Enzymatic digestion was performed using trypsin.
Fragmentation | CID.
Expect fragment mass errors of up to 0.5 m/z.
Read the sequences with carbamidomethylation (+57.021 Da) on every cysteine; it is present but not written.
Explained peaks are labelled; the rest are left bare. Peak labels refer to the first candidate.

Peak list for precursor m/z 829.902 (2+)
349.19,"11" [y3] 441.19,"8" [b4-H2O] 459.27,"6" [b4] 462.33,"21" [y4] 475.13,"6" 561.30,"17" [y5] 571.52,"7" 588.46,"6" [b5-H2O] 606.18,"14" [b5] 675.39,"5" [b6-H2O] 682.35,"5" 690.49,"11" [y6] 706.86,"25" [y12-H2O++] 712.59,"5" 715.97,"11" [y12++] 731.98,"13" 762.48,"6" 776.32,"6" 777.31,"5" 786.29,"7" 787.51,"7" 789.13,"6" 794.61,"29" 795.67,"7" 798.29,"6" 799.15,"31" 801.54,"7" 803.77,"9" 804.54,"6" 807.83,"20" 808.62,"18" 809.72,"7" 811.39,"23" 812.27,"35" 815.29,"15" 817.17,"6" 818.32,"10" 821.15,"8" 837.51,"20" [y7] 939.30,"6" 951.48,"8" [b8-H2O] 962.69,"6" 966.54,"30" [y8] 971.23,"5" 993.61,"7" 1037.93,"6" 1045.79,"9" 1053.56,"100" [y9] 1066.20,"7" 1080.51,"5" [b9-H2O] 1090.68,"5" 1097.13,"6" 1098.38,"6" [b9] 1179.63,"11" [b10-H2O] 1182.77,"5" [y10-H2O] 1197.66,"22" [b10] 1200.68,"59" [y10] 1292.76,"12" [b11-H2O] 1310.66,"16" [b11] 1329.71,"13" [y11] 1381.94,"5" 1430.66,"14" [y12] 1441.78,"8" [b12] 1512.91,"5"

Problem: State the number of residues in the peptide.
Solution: Length: 14 residues.

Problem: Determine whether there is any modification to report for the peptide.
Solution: No, none.

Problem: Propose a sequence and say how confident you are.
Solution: LDTEFSEFEVLMAK
Confidence: firm